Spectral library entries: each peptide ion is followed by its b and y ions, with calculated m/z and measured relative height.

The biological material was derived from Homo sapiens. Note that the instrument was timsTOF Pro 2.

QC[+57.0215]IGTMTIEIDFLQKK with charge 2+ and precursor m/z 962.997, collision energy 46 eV
663.419, 999 <y5>
1020.572, 841 <y8>
516.350, 824 <y4>
1365.745, 719 <y11>
459.202, 631 <b4>
1133.656, 596 <y9>
905.422, 473 <b8>
1234.704, 403 <y10>
1409.644, 403 <b12>
289.096, 193 <b2>
402.181, 193 <b3>
778.446, 193 <y6>
1523.814, 193 <y13>

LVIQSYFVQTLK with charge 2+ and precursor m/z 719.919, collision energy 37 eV
985.535, 999 <y8>
489.303, 848 <y4>
1113.594, 596 <y9>
260.197, 487 <y2>
735.440, 479 <y6>
588.372, 453 <y5>
704.398, 453 <b6>
361.245, 327 <y3>
213.160, 294 <b2>
326.244, 243 <b3>
898.503, 210 <y7>
851.466, 176 <b7>
454.302, 118 <b4>
1226.678, 118 <y10>
541.334, 101 <b5>
1325.746, 92 <y11>

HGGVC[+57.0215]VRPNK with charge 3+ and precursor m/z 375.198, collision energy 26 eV
773.409, 999 <y6>
351.178, 858 <b4>
613.378, 659 <y5>
514.310, 553 <y4>
252.109, 447 <b3>
358.208, 371 <y3>
436.742, 358 <y7^2+>
489.240, 336 <b9^2+>
511.208, 318 <b5>
261.156, 310 <y2>
195.088, 305 <b2>
383.693, 283 <b7^2+>
432.219, 230 <b8^2+>
465.253, 199 <y8^2+>
387.208, 164 <y6^2+>
872.477, 159 <y7>
610.277, 155 <b6>
766.378, 119 <b7>
863.430, 53 <b8>

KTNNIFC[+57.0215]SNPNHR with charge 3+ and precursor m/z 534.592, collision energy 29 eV
523.274, 999 <y4>
724.349, 945 <y6>
458.236, 760 <b4>
312.178, 494 <y2>
571.320, 467 <b5>
637.316, 429 <y5>
884.379, 418 <y7>
516.227, 391 <y8^2+>
426.221, 369 <y3>
572.769, 358 <y9^2+>
442.693, 353 <y7^2+>
878.419, 310 <b7>
718.388, 277 <b6>
262.140, 266 <y4^2+>
737.336, 266 <y12^2+>
1031.448, 266 <y8>
965.451, 261 <b8>
359.698, 255 <b6^2+>
319.162, 206 <y5^2+>
1144.532, 119 <y9>
1258.575, 114 <y10>

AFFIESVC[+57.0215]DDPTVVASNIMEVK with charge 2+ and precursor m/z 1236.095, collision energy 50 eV
608.308, 999 <b5>
794.408, 682 <b7>
891.460, 539 <y8>
366.181, 460 <b3>
479.265, 396 <b4>
695.340, 396 <b6>
619.348, 380 <y5>
990.529, 380 <y9>
1287.698, 380 <y12>
506.264, 349 <y4>
733.391, 349 <y6>
1184.493, 206 <b10>
820.423, 174 <y7>
1517.752, 174 <y14>
1677.782, 174 <y15>
1382.593, 159 <b12>
1481.662, 159 <b13>
1580.730, 159 <b14>

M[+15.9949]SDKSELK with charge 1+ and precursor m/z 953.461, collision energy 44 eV
694.271, 999 <b6>
807.355, 682 <b7>
476.271, 247 <y4>
478.197, 237 <b4>
260.197, 228 <y2>
389.239, 228 <y3>
565.229, 99 <b5>

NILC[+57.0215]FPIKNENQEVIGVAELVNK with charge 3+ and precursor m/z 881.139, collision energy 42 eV
829.478, 999 <y8>
228.134, 960 <b2>
521.319, 909 <y10^2+>
828.434, 909 <y15^2+>
473.308, 858 <y4>
602.351, 833 <y5>
850.427, 577 <b14^2+>
1207.641, 500 <y21^2+>
341.218, 487 <b3>
772.456, 474 <y7>
1151.099, 435 <y20^2+>
648.317, 423 <b5>
942.562, 423 <y9>
892.481, 346 <y16^2+>
1020.533, 333 <b18^2+>
360.224, 320 <y3>
501.249, 320 <b4>
1041.630, 282 <y10>
1343.678, 282 <b11>
997.549, 269 <y18^2+>
1229.635, 166 <b10>
673.388, 154 <y6>
771.412, 154 <y14^2+>
1170.673, 128 <y11>

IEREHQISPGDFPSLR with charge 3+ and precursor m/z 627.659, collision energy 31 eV
793.395, 999 <b6>
734.383, 966 <y6>
397.201, 955 <b6^2+>
619.356, 843 <y5>
333.172, 810 <b5^2+>
888.457, 810 <y8>
472.288, 766 <y4>
488.248, 744 <y9^2+>
453.743, 688 <b7^2+>
791.405, 666 <y7>
665.337, 588 <b5>
497.259, 500 <b8^2+>
1262.612, 411 <b11>
528.278, 289 <b4>
375.235, 266 <y3>
975.489, 244 <y9>
288.203, 166 <y2>
444.732, 166 <y8^2+>
1088.573, 133 <y10>
906.479, 122 <b7>
993.511, 111 <b8>
1216.632, 111 <y11>

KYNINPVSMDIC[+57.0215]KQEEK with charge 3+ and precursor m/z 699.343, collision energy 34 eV
317.171, 999 <b5^2+>
525.250, 650 <y8^2+>
821.382, 650 <y6>
467.737, 530 <y7^2+>
902.932, 505 <y15^2+>
732.347, 433 <y12^2+>
1049.493, 361 <y8>
458.748, 325 <b8^2+>
519.293, 301 <b4>
633.336, 277 <b5>
1267.566, 265 <y10>
533.257, 241 <y4>
829.457, 169 <b7>
661.352, 144 <y5>
1180.534, 120 <y9>

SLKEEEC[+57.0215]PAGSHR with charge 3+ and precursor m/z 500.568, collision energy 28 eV
456.231, 999 <y4>
624.321, 932 <y6>
527.268, 827 <y5>
716.346, 515 <b6>
228.619, 500 <y4^2+>
587.304, 500 <b5>
457.201, 350 <y8^2+>
399.210, 298 <y3>
784.352, 298 <y7>
438.692, 239 <b7^2+>
650.291, 186 <y11^2+>
876.377, 171 <b7>
458.261, 157 <b4>
1171.480, 89 <y10>

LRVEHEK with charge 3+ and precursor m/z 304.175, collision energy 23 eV
399.217, 999 <y6^2+>
413.214, 940 <y3>
369.261, 764 <b3>
542.257, 764 <y4>
641.325, 607 <y5>
498.303, 490 <b4>
270.192, 255 <b2>

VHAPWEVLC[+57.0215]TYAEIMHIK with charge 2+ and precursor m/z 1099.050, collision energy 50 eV
308.172, 999 <b3>
591.304, 737 <b5>
237.135, 624 <b2>
841.460, 500 <y7>
397.256, 387 <y3>
528.296, 375 <y4>
1378.686, 362 <y11>
1105.571, 350 <y9>
819.415, 325 <b7>
1265.602, 312 <y10>
1556.720, 312 <b13>
641.380, 300 <y5>
720.346, 275 <b6>
770.423, 275 <y6>
1004.523, 125 <y8>

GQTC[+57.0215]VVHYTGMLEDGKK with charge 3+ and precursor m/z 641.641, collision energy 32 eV
576.299, 999 <y5>
689.383, 778 <y6>
738.879, 556 <y13^2+>
332.229, 454 <y3>
869.419, 443 <y15^2+>
287.135, 335 <b3>
447.256, 330 <y4>
345.195, 324 <y6^2+>
439.226, 308 <y8^2+>
820.423, 308 <y7>
571.282, 302 <y10^2+>
818.895, 265 <y14^2+>
689.345, 259 <y12^2+>
1278.615, 205 <y11>
552.251, 184 <b10^2+>
639.811, 184 <y11^2+>
473.216, 173 <b8^2+>
945.425, 167 <b8>
877.445, 130 <y8>
978.492, 124 <y9>
1103.494, 124 <b10>
1476.752, 124 <y13>
1141.556, 76 <y10>
782.361, 59 <b7>
1377.683, 59 <y12>
546.234, 54 <b5>